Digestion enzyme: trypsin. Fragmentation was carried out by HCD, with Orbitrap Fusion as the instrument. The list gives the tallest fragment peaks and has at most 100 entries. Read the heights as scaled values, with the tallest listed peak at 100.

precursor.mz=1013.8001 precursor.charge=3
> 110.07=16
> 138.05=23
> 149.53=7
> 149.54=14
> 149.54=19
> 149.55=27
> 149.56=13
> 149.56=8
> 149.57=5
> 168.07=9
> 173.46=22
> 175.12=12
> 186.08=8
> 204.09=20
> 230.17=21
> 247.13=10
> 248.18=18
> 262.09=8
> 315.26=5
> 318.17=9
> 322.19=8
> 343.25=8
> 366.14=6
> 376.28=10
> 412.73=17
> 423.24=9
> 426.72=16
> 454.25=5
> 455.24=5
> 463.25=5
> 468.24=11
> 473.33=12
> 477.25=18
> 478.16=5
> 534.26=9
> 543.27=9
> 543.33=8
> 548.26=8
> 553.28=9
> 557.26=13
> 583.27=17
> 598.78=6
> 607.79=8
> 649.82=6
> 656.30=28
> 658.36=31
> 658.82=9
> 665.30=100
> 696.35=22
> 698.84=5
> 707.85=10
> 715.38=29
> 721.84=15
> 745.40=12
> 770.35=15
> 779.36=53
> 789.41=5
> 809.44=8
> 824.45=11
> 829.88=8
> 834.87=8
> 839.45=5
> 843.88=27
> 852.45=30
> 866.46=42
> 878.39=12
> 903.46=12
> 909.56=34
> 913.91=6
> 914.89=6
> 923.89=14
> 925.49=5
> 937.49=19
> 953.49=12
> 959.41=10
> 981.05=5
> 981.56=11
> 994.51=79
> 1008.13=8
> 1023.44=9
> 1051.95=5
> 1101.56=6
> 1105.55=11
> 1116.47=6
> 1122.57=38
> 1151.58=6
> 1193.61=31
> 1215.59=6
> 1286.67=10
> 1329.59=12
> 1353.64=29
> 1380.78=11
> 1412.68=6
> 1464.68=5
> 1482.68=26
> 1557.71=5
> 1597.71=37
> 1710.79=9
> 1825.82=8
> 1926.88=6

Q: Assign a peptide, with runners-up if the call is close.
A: (tmt)-LAEDGHTC(cam)TDIDEC(cam)AQGAGILC(cam)TFR, probability 99%

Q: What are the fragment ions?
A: 110.07 (immonium H); 175.12 (y1); 230.17 (cleaved tag); 262.09 (int(TC(cam))); 315.26 (a1); 322.19 (y2); 343.25 (b1); 423.24 (y3); 426.72 (b6^2+); 468.24 (b7-18^2+); 477.25 (b7^2+); 478.16 (int(TC(cam)TD)); 543.33 (b3); 548.26 (b8-18^2+); 553.28 (y10-17^2+); 557.26 (b8^2+); 583.27 (y4); 598.78 (b9-18^2+); 607.79 (b9^2+); 656.30 (b10-18^2+); 658.36 (b4); 665.30 (b10^2+); 696.35 (y5); 715.38 (b5); 721.84 (b11^2+); 770.35 (b12-18^2+); 779.36 (b12^2+); 809.44 (y6); 824.45 (a6); 834.87 (b13-18^2+); 843.88 (b13^2+); 852.45 (b6); 866.46 (y7); 914.89 (b14-18^2+); 923.89 (b14^2+); 925.49 (a7); 937.49 (y8); 953.49 (b7); 959.41 (b15^2+); 994.51 (y9); 1008.13 (precursor-17^3+); 1023.44 (b16^2+); 1051.95 (b17^2+); 1105.55 (y10-17); 1122.57 (y10); 1193.61 (y11); 1329.59 (b10); 1353.64 (y12); 1464.68 (y13-18); 1482.68 (y13); 1557.71 (b12); 1597.71 (y14); 1710.79 (y15); 1825.82 (y16); 1926.88 (y17)

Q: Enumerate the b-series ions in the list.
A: b1, b3, b4, b5, b6, b7, b8, b9, b10, b11, b12, b13, b14, b15, b16 and b17.

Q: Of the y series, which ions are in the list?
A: y1, y2, y3, y4, y5, y6, y7, y8, y9, y10, y11, y12, y13, y14, y15, y16 and y17.

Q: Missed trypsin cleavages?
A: No missed sites.

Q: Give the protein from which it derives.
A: Fibulin-2 (FBLN2, P98095), residues 973 to 997.